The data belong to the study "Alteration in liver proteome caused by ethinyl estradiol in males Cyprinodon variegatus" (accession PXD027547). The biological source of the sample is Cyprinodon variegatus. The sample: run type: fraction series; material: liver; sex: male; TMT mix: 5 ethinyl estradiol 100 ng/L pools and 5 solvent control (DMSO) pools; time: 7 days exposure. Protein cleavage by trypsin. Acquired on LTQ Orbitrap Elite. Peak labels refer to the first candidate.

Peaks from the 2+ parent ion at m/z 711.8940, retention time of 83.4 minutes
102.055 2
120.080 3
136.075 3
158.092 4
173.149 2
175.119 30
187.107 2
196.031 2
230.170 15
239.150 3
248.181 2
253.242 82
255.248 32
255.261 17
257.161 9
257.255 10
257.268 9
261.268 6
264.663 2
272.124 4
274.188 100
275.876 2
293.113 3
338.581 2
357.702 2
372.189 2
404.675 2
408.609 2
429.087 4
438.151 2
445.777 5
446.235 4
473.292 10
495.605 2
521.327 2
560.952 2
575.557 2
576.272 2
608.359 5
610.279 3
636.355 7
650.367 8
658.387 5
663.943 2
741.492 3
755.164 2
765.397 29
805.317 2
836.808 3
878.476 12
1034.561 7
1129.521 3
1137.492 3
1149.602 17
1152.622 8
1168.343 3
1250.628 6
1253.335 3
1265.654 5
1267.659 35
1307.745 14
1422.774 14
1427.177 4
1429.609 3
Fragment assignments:
immonium E	102.055
immonium Y	136.075
y1-NH3	158.092
y1	175.119
whole tag	230.170
y2-NH3	257.161
int. VGD	272.124
y2	274.188
int. YE	293.113
y3-NH3	372.189
y4	446.235
b2	473.292
int. K[TMT6plex]Y	521.327
a3	608.359
b3	636.355
int. K[TMT6plex]YE	650.367
y6	658.387
b4	765.397
b5	878.476
b7	1034.561
b8	1149.602
y9	1307.745
prec	1422.774
Peptide call: DK[TMT6plex]YEIVGDVR (0.99)
Mods: a TMT 6/10/11-plex tag on K2
Error: +1.2 ppm
Intensity explained: 51%
Backbone bonds with an ion: 9 of 9